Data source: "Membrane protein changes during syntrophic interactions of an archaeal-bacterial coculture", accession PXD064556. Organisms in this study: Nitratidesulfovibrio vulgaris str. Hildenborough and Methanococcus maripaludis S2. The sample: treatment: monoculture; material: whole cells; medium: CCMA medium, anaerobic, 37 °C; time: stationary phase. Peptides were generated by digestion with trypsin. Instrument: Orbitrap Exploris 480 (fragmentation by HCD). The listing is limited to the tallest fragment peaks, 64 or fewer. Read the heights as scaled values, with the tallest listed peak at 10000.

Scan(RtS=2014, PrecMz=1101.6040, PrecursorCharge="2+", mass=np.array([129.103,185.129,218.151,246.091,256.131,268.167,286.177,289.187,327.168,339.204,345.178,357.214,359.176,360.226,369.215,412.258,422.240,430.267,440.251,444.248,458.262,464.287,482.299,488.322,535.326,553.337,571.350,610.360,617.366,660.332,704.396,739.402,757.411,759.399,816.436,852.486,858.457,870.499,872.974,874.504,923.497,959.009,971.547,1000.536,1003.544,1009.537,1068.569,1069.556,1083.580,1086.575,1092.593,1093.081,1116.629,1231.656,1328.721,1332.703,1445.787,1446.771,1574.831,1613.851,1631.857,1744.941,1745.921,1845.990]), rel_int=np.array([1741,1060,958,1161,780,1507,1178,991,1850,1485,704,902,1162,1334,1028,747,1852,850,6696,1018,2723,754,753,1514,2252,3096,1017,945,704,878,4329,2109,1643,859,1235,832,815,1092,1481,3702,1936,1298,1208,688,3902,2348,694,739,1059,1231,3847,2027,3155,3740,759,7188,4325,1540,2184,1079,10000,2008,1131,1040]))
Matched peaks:
218.15,y2+ +AK
289.19,y3+ +A
360.23,y4+ +A
488.32,y5+ +K
617.37,y6+ +E
704.40,y7+ +S
874.50,y9+ +GI
1003.54,y10+ +E
1116.63,y11+ +I
1231.66,y12+ +D
1332.70,y13+ +T
1445.79,y14+ +L
1574.83,y15+ +E
1631.86,y16+ +G
816.44,y16++
1744.94,y17+ +I
872.97,y17++
1845.99,y18+ +T
923.50,y18++
959.01,y19++ +A
1009.54,y20++ +T
185.13,b2+ +IA
286.18,b3+ +T
357.21,b4+ +A
458.26,b5+ +T
571.35,b6+ +I
757.41,b8+ +GE
870.50,b9+ +L
971.55,b10+ +T
1086.58,b11+ +D
129.10,y1-H2O+
1613.85,y16-H2O+
1000.54,y20-H2O++
268.17,b3-H2O+
339.20,b4-H2O+
440.25,b5-H2O+
553.34,b6-H2O+
610.36,b7-H2O+
739.40,b8-H2O+
852.49,b9-H2O+
1068.57,b11-H2O+
430.27,a5+
1092.59,prec-H2O++
1093.08,prec-NH3++
327.17,internal-SEK-H2O
345.18,internal-SEK
Peptide call: IATATIGELTDIEGISEKAAAK - confident
Modified residues: none; Matched intensity: 84%; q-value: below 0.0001; Protein's organism: Methanococcus maripaludis; Residues the ladder does not order: I1-A2, G14-I15, A21-K22